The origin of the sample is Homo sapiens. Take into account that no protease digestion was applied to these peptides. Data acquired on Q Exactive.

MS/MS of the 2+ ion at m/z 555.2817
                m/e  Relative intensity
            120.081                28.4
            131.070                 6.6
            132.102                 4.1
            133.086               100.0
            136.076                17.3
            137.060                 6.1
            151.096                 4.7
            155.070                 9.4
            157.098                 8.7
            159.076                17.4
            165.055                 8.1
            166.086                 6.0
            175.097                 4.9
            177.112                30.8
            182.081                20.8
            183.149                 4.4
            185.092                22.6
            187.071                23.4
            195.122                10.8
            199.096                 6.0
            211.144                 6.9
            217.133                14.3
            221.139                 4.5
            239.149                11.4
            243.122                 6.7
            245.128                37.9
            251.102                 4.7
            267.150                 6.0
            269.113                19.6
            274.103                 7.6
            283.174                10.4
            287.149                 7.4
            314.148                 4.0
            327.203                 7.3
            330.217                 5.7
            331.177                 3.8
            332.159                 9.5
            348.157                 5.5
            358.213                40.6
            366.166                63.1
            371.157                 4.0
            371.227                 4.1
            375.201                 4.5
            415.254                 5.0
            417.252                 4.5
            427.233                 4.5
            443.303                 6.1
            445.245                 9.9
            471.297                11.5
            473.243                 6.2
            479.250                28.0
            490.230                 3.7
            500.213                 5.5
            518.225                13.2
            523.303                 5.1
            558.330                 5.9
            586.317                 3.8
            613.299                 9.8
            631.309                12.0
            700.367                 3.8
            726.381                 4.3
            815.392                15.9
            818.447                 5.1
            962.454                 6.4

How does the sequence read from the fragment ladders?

Precursor m/z = 555.2817, charge = 2+, neutral mass = 1108.549 Da.

y series, read from the C-terminus, beginning at water plus a proton (19.018):
y1 182.081: +163.063 = Y
y2 269.113: +87.032 = S
y3 366.166: +97.053 = P
y4 479.250: +113.084 = L/I
Last y ion to whole peptide (MH+): 630.31 = residues left unassigned

For the b series, read from the N-terminus and start from a proton (1.007):
b? 187.071: +186.064 = perhaps W, or A + D, or E + G (order unknown)
b? 274.103: +87.032 = S
b? 371.157: +97.054 = P
b? 518.225: +147.068 = F
b? 631.309: +113.084 = L/I

From these steps alone: [186.064]SPFLLPSY. Any L could be I.

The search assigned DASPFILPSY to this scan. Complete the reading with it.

- DA: calculated 186.064, observed 186.064
The peptide's calculated mass is 1108.544 Da.

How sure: high, 99%
Fragment annotation:
120.081	F immonium
136.076	Y immonium
159.076	a2
182.081	y1
187.071	b2
251.102	y2-18
269.113	y2
274.103	b3
314.148	int SPF-18
332.159	int SPF
348.157	y3-18
358.213	int PFI
366.166	y3
371.157	b4
445.245	int SPFI
471.297	int PFIL
479.250	y4
490.230	a5
500.213	b5-18
518.225	b5
613.299	b6-18
631.309	b6
726.381	b7-18
818.447	y7-18